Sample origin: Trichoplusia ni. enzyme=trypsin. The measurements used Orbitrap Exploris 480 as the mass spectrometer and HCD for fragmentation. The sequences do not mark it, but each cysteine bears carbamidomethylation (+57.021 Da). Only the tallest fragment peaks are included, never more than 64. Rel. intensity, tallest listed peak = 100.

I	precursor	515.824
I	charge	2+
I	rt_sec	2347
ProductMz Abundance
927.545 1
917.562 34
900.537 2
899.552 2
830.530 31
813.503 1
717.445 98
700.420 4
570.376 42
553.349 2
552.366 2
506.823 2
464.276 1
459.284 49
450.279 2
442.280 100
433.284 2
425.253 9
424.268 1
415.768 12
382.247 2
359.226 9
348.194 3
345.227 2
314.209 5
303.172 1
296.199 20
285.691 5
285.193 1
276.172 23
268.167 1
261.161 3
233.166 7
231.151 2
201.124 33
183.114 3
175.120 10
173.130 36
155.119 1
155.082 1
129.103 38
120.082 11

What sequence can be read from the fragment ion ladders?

The precursor ion (m/z 515.824, charge 2+) has a neutral mass of 1029.633 Da.

We read the y series from the C-terminus, starting from water plus a proton (19.018):
y1 175.120: +156.102 = R
y3 345.227: +170.107 = a gap that may be A + V, or G + L/I (this step gives no order)
y4 442.280: +97.053 = P
y5 570.376: +128.096 = K
y6 717.445: +147.069 = F
y7 830.530: +113.085 = L/I
y8 917.562: +87.032 = S
From the end of the y ladder to the whole peptide (MH+): 113.08 = L/I

With a proton (1.007) as the starting point, the b ladder from the N-terminus reads:
b2 201.124: +200.117 = a gap that may be L/I + S, or T + V (this step gives no order)
b3 314.209: +113.085 = L/I

These singly charged ions give only part of the sequence: LSLFKP<gap 170.107>R. L is written for L/I.

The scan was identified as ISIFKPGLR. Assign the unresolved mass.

170.107: GL, 170.106 by calculation
Total: 1029.634 Da calculated, 1029.633 Da from the precursor.

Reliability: firm, 99%
Identified fragments: [(175.120, "y(1)+"), (345.227, "y(3)+"), (442.280, "y(4)+"), (570.376, "y(5)+"), (285.691, "y(5)++"), (717.445, "y(6)+"), (359.226, "y(6)++"), (830.530, "y(7)+"), (415.768, "y(7)++"), (917.562, "y(8)+"), (459.284, "y(8)++"), (201.124, "b(2)+"), (314.209, "b(3)+"), (424.268, "y(4)-H2O+"), (425.253, "y(4)-NH3+"), (553.349, "y(5)-NH3+"), (700.420, "y(6)-NH3+"), (813.503, "y(7)-NH3+"), (899.552, "y(8)-H2O+"), (900.537, "y(8)-NH3+"), (450.279, "y(8)-H2O++"), (183.114, "b(2)-H2O+"), (296.199, "b(3)-H2O+"), (173.130, "a(2)+"), (506.823, "p-H2O++"), (155.082, "internal PG"), (233.166, "internal IF-CO"), (261.161, "internal IF"), (268.167, "internal PGL"), (276.172, "internal FK"), (348.194, "internal SIF"), (120.082, "immonium F")]